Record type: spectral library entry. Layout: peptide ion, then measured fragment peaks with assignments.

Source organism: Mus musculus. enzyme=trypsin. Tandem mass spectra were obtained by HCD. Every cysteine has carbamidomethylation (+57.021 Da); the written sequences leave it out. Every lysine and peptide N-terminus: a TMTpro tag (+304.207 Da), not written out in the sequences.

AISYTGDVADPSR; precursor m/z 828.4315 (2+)
359.203=100 y3
1297.661=42 b10
1500.741=19
1495.723=16
644.336=16 y6
1012.527=16 b7
376.252=14 b1
1499.738=13
175.119=13 y1
1494.723=12
1498.734=12
1167.527=9 y11
489.336=9 b2
1280.613=8 y12
342.177=7 y3-NH3
576.368=5 b3
739.431=5 b4
1111.596=5 b8
341.193=4 y3-H2O
840.479=4 b5
819.426=4 precursor-H2O(2+)
1426.696=4
1493.724=4
1182.634=3 b9
230.170=3
348.257=3 a1
1351.650=3
1080.496=2 y10
305.214=2 tag ion
917.432=2 y9
311.183=2
245.125=2 y2-NH3
721.420=2 b4-H2O
144.186=2
1483.720=2
461.341=2 a2
158.092=2 y1-NH3
816.385=2 y8
457.204=2 y4-NH3
1477.705=2
Confidence in the match: high, 99%

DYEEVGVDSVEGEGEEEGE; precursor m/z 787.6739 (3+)
841.389=100 b4
997.479=66 b6
940.458=43 b5
187.071=37 y2-H2O
712.347=30 b3
241.082=21 internal EE-H2O
1096.547=19 b7
316.114=19 y3-H2O
259.092=18 internal EE
499.244=15
214.071=15
583.305=13 b2
1280.598=13 b9-H2O
298.103=12
420.241=10 b1
613.210=9
470.733=9
445.157=9 y4-H2O
1211.575=9 b8
157.097=8 internal VG
421.199=8
427.146=7
631.220=7 y6-H2O
574.199=7 y5-H2O
760.263=7 y7-H2O
734.437=7
284.124=6
823.379=6 b4-H2O
813.396=6 a4
272.124=6 internal GVD
148.060=6 y1
840.387=6
835.294=5 y8
341.145=5
484.167=5
548.778=5
168.065=5
964.337=5 y9
1298.610=5 b9
742.252=5
Confidence in the match: high, 99%

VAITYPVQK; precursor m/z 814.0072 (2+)
775.499=100 y4
404.283=45 b1
1466.872=41
475.320=39 b2
588.404=37 b3
689.452=33 b4
852.515=32 b5
1039.611=32 y6
451.320=31 y1
1223.732=28 y8
1119.623=26
781.906=26
938.563=25 y5
1469.882=24
834.505=23 b5-H2O
579.379=22 y2
1183.621=22
1247.683=20
1471.891=20
1465.871=18
235.083=16
752.391=15
305.214=15 tag ion
376.288=15 a1
524.283=14
1118.620=13
444.199=13
230.170=13
784.392=12
1013.516=12
175.119=11
501.221=11
671.439=11 b4-H2O
333.167=11
1152.699=10 y7
257.103=10
151.087=10
1176.698=10 b8
232.177=10
1311.679=9
Confidence in the match: high, 99%

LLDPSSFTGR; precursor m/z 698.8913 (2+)
751.372=100 y7
646.409=45 b3
1236.641=21
1239.650=10
1235.641=10
1238.650=9
1241.658=8
418.299=7 b1
979.484=5 y9
733.363=4 y7-H2O
175.119=3 y1
531.383=3 b2
120.081=3 imm. F
866.400=3 y8
689.888=2 precursor-H2O(2+)
734.346=2 y7-NH3
751.328=2
390.304=2 a1
305.214=2 tag ion
230.170=2
917.527=2 b6
158.092=2 y1-NH3
1167.614=2
1218.618=2
316.162=2 y3-NH3
899.516=2 b6-H2O
1092.568=1
709.421=1
1164.602=1
1265.638=1
707.346=1
1221.626=1
830.495=1 b5
Confidence in the match: high, 99%

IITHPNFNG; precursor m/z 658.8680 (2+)
769.489=100 b4
632.431=78 b3
548.247=65 y5
650.355=60 precursor-NH3(2+)
490.797=59 b6(2+)
212.103=52 internal PN
741.495=49 a4
564.331=35 b7(2+)
418.299=35 b1
550.333=34
531.383=31 b2
359.171=27 internal PNF
751.479=27 b4-H2O
614.419=26 b3-H2O
385.248=23 b4(2+)
621.352=22 b8(2+)
531.220=21 y5-NH3
476.799=17
473.214=12 internal PNFN
262.118=10 internal NF
184.108=10 internal PN-CO
1156.588=10
390.303=10 a1
1161.611=9
621.845=9
725.462=9
376.243=9 b4-H2O(2+)
337.151=8 y3
1155.587=8
514.193=8
167.081=8
649.863=8 precursor-H2O(2+)
371.251=8
588.404=8
723.484=7
456.188=7
607.355=7
331.176=7
685.304=7 y6
120.081=6 imm. F
Confidence in the match: high, 99%

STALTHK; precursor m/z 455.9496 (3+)
451.320=100 y1
564.331=97 b3
294.693=79 y2(2+)
677.416=69 b4
588.379=57 y2
778.464=49 b5
603.354=43
689.427=31 y3
602.854=24
345.217=23 y3(2+)
760.453=22 b5-H2O
493.295=20 b2
305.215=16 tag ion
388.288=15
449.947=14 precursor-H2O(3+)
536.337=11 a3
649.421=11 a4
594.347=11
239.114=10 internal TH
1045.564=10
734.432=9
475.284=9 b2-H2O
467.271=8
392.247=8 b1
156.077=8
546.322=7 b3-H2O
802.511=6 y4
750.469=6 a5
233.180=6
1043.565=5
285.688=5
389.736=5
336.212=5 y3-H2O(2+)
428.244=4
195.088=4
593.848=4
230.170=4
563.327=4
458.265=4 b6(2+)
232.177=4
Confidence in the match: high, 99%